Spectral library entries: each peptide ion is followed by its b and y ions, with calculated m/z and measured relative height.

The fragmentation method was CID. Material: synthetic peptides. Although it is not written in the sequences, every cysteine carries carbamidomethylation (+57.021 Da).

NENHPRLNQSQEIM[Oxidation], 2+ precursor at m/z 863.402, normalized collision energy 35
279.14 | 1% y2
358.14 | 1% b3
495.19 | 13% b4
552.27 | 1% b9^2
616.31 | 2% y10^2
623.27 | 2% y5
659.82 | 13% b11^2
684.84 | 8% y11^2
724.34 | 38% b12^2
741.86 | 15% y12^2
748.35 | 5% b6
751.33 | 2% y6
780.88 | 100% b13^2
806.38 | 5% y13^2
975.48 | 3% b8
1103.53 | 7% b9
1190.57 | 3% b10
1231.61 | 30% y10
1318.62 | 7% b11
1368.67 | 2% y11
1447.67 | 4% b12
1560.75 | 2% b13

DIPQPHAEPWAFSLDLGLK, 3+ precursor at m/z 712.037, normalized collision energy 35
229.12 | 2% b2
446.76 | 2% y8^2
545.33 | 2% y5
586.28 | 3% b10^2
621.80 | 10% b11^2
623.85 | 7% y11^2
658.41 | 3% y6
688.34 | 2% b6
695.33 | 11% b12^2
738.85 | 3% b13^2
745.45 | 6% y7
795.39 | 2% b14^2
840.94 | 6% y15^2
852.90 | 1% b15^2
888.42 | 3% b8
892.51 | 9% y8
909.45 | 2% b16^2
953.50 | 100% y17^2
963.55 | 3% y9
994.50 | 2% b18^2

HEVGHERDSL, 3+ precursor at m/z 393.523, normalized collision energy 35
132.10 | 12% y1
219.13 | 14% y2
245.63 | 3% y4^2
267.11 | 100% b2
280.63 | 54% b5^2
334.16 | 3% y3
345.15 | 15% b6^2
366.18 | 7% b3
378.69 | 63% y6^2
407.20 | 3% y7^2
423.20 | 22% b4
456.73 | 22% y8^2
480.72 | 58% b8^2
490.26 | 19% y4
521.25 | 24% y9^2
524.23 | 49% b9^2
560.26 | 8% b5
619.30 | 46% y5

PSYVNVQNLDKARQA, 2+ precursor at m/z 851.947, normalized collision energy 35
348.16 | 13% b3
374.21 | 17% y3
401.23 | 1% y7^2
445.25 | 21% y4
447.22 | 11% b4
522.28 | 4% y9^2
561.27 | 10% b5
571.82 | 15% y10^2
573.35 | 100% y5
628.84 | 15% y11^2
629.82 | 4% b11^2
660.34 | 24% b6
665.34 | 3% b12^2
678.37 | 27% y12^2
688.37 | 27% y6
743.39 | 48% b13^2
759.90 | 37% y13^2
788.39 | 14% b7
801.46 | 20% y7
803.42 | 31% y14^2
807.42 | 79% b14^2
902.44 | 6% b8
915.50 | 41% y8
1015.52 | 10% b9
1043.56 | 58% y9
1130.55 | 49% b10
1142.63 | 27% y10
1256.67 | 52% y11
1258.64 | 20% b11
1329.68 | 10% b12
1355.74 | 10% y12
1485.78 | 4% b13
1518.80 | 3% y13